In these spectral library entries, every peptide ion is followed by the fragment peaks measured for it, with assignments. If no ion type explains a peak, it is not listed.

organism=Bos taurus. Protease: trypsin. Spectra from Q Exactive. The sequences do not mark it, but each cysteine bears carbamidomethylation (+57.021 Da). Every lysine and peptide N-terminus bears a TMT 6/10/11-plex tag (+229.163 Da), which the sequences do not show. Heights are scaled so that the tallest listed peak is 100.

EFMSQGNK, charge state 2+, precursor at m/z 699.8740
    1040.536 (rel. 5.5) y7
    1023.478 (rel. 2.9) b7
    893.472 (rel. 4.2) y6
    852.413 (rel. 3.6) b5
    762.431 (rel. 8.3) y5
    724.353 (rel. 4.1) b4
    691.366 (rel. 4.9) precursor-NH3++
    690.872 (rel. 4.2) precursor-H2O++
    675.404 (rel. 2.8) y4
    637.320 (rel. 7.0) b3
    609.328 (rel. 2.5) a3
    547.342 (rel. 8.2) y3
    506.281 (rel. 10.8) b2
    478.282 (rel. 3.7) a2
    376.276 (rel. 19.0) y1
    359.212 (rel. 18.9) b1
    331.218 (rel. 9.6) a1
    230.170 (rel. 100.0) intact tag
    120.081 (rel. 3.4) immonium F
    102.055 (rel. 3.9) immonium E
Match confidence: very strong, 99%